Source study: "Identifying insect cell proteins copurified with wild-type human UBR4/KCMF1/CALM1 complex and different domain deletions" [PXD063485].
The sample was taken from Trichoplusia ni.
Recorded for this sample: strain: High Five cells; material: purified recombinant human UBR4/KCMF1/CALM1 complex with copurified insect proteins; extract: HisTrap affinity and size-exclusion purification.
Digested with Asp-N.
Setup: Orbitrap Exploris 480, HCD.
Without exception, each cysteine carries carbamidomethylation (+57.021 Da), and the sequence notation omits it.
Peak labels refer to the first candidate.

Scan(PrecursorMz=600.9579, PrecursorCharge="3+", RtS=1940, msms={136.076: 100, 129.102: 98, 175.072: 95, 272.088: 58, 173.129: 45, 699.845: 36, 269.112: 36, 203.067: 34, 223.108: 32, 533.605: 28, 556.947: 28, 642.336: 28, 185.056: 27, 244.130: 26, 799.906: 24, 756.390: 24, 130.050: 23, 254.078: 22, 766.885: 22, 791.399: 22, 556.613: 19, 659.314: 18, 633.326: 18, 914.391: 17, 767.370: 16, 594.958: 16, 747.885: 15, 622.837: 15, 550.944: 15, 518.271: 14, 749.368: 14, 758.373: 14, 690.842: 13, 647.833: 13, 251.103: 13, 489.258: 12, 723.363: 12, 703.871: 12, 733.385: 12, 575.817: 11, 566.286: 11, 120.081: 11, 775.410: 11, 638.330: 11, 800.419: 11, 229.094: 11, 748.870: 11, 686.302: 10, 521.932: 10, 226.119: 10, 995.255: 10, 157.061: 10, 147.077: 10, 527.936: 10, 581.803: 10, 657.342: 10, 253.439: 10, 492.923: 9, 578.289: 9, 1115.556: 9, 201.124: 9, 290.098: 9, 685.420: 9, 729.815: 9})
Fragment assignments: 269.11 is y2 +YS, 686.30 is y6, 914.39 is y8 +NN, 578.29 is y10^2 +KL, 642.34 is y11^2 +K, 699.85 is y12^2 +D, 756.39 is y13^2 +I, 799.91 is y14^2 +S, 533.61 is y14^3, 203.07 is b2 +DS, 290.10 is b3 +S, 1115.56 is b10, 659.31 is b12^2 +SD, 723.36 is b13^2 +K, 766.89 is b14^2 +S, 251.10 is y2-H2O, 633.33 is y11-H2O^2, 690.84 is y12-H2O^2, 747.89 is y13-NH3^2, 791.40 is y14-NH3^2, 185.06 is b2-H2O, 272.09 is b3-H2O, 758.37 is b14-NH3^2, 175.07 is a2, 594.96 is precursor-H2O^3, 173.13 is internal-SI-CO, 201.12 is internal-SI, 229.09 is internal-NN, 244.13 is internal-DK, 136.08 is immonium Y
Hits: {"DSSIDKKLNNSDKSYS": 0.99}
PTMs: none; Molecular formula: C74H121N21O31; Calculated monoisotopic mass: 1799.8537 Da; Bonds covered: 10 of 15; Source protein: Uncharacterized protein LOC113498449 (LOC113498449, A0A7E5W0W7); Protein's organism: Trichoplusia ni